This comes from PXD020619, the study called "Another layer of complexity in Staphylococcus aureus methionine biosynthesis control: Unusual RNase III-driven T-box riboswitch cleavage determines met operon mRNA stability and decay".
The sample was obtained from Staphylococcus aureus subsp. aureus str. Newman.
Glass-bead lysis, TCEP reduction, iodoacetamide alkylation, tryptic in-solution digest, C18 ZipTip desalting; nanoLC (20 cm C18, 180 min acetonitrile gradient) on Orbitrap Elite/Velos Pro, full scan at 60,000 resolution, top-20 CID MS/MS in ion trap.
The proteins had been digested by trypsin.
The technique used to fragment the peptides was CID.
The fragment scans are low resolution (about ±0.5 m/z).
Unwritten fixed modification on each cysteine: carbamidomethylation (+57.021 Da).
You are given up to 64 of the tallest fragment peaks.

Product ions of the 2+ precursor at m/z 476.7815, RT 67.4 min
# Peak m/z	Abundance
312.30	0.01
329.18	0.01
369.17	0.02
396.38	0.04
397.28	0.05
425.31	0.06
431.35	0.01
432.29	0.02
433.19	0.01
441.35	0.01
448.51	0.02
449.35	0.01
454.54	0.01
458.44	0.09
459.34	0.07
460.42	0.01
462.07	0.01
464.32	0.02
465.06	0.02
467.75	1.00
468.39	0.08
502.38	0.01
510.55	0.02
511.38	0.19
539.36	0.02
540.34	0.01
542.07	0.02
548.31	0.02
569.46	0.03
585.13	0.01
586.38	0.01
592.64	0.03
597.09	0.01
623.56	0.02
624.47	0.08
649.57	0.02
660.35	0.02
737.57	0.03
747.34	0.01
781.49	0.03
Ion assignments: y3 = 396.38; y4 = 511.38; y5 = 624.47; y6 = 737.57; b4-NH3 = 425.31; b7-NH3 = 781.49; precursor-H2O 2+ = 467.75
Peptide call: QSIIDQIK[Label:13C(6)15N(2)] (0.95)
From protein: Alkyl hydroperoxide reductase subunit F (ahpF, P66012); Residues: 104-111